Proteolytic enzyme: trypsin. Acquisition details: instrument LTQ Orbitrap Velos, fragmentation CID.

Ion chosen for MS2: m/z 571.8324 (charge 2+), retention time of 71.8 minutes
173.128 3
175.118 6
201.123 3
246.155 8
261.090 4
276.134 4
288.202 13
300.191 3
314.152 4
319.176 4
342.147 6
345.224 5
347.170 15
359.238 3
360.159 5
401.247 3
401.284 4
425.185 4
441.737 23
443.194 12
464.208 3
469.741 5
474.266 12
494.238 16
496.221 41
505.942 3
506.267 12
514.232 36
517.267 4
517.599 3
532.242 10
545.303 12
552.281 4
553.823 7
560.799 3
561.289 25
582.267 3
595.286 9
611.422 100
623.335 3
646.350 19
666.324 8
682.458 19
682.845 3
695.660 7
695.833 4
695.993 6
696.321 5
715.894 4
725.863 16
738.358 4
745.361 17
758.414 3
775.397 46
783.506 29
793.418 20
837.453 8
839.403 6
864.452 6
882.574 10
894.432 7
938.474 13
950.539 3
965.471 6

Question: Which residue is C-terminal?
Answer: That is arginine (R).

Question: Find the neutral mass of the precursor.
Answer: The value is 1141.650 Da, the product of (m/z − 1.00728) and 2.

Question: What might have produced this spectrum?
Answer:
#1 EMVTAPLLLR - 99%

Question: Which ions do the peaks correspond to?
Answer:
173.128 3 none
175.118 6 y1+
201.123 3 none
246.155 8 none
261.090 4 b2+
276.134 4 none
288.202 13 y2+
300.191 3 none
314.152 4 none
319.176 4 none
342.147 6 b3-H2O+
345.224 5 none
347.170 15 none
359.238 3 none
360.159 5 b3+
401.247 3 none
401.284 4 y3+
425.185 4 none
441.737 23 none
443.194 12 b4-H2O+
464.208 3 none
469.741 5 none
474.266 12 none
494.238 16 none
496.221 41 none
505.942 3 none
506.267 12 none
514.232 36 b5-H2O+
517.267 4 none
517.599 3 none
532.242 10 b5+
545.303 12 none
552.281 4 none
553.823 7 none
560.799 3 none
561.289 25 none
582.267 3 none
595.286 9 none
611.422 100 y5+
623.335 3 none
646.350 19 none
666.324 8 none
682.458 19 y6+
682.845 3 none
695.660 7 none
695.833 4 none
695.993 6 none
696.321 5 none
715.894 4 none
725.863 16 none
738.358 4 none
745.361 17 none
758.414 3 none
775.397 46 none
783.506 29 y7+
793.418 20 none
837.453 8 b8-H2O+
839.403 6 none
864.452 6 none
882.574 10 y8+
894.432 7 none
938.474 13 none
950.539 3 b9-H2O+
965.471 6 none

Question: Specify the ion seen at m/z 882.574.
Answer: The ion observed at m/z 882.574 is y8+. It represents the last 8 residues (VTAPLLLR), charge 1+.